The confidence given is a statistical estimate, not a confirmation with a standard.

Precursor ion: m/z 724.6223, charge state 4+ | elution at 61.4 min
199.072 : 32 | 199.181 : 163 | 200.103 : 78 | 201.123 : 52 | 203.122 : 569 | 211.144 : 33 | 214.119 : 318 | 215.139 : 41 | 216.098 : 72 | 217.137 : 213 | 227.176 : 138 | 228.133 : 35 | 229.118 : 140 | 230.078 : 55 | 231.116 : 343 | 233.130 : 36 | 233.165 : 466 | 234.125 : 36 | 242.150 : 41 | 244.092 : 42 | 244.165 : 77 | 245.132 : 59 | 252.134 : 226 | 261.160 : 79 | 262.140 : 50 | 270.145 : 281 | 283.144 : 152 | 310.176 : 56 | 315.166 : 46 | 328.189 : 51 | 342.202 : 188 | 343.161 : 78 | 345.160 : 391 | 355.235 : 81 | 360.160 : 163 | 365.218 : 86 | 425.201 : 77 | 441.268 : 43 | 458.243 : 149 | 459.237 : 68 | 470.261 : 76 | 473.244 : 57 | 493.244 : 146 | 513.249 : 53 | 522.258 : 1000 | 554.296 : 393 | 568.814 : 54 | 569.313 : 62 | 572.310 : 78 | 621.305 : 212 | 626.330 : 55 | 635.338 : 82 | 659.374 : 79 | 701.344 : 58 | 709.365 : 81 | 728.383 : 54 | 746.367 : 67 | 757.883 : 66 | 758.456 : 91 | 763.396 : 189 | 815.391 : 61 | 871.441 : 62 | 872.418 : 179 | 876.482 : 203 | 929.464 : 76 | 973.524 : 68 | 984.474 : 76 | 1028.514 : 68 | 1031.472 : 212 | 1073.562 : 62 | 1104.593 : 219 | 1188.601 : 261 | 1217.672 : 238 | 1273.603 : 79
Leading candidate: NVMIPATIAQLDNLQELC[Carbamidomethyl]LHQC[Carbamidomethyl]SVK (confidence 0.99)
Mods: carbamidomethylation on C18 and carbamidomethylation on C22 | Precursor mass error: +5.1 ppm | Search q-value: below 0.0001 | Neutral mass: 2894.460 Da | Residues whose order the peaks leave open: N1-V2, P5-A6, T7-I8, A9-L11, D12-N13, E16-L17, L19-H20, C22-K25
Fragment assignments:
493.244  y4
621.305  y5
871.441  y7
1031.472  y8
1273.603  y10
425.201  y10 3+
701.344  y11 2+
757.883  y12 2+
872.418  y14 2+
1028.514  y17 2+
214.119  b2
345.160  b3
458.243  b4
626.330  b6
984.474  y16-NH3 2+
709.365  b7-H2O
252.134  PAT-H2O internal
270.145  PAT internal
343.161  LDN internal
Another precursor seems to contribute: VMLDLLQIPYDK (2+, m/z 724.40): b2 231.116, y2 262.140, y4 522.258, b5 572.310, y5 635.338, y6 763.396, y7 876.482, y9 1104.593, y10 1217.672

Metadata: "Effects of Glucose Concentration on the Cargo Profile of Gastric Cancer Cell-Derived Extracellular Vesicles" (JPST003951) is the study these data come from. Organism(s): Mus musculus. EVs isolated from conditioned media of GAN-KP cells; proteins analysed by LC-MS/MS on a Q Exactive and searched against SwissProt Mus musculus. Experimental condition: strain: GAN-KP gastric cancer cells; material: extracellular vesicles from conditioned medium. Enzymatic digestion was performed using trypsin. Note that the instrument was Q Exactive.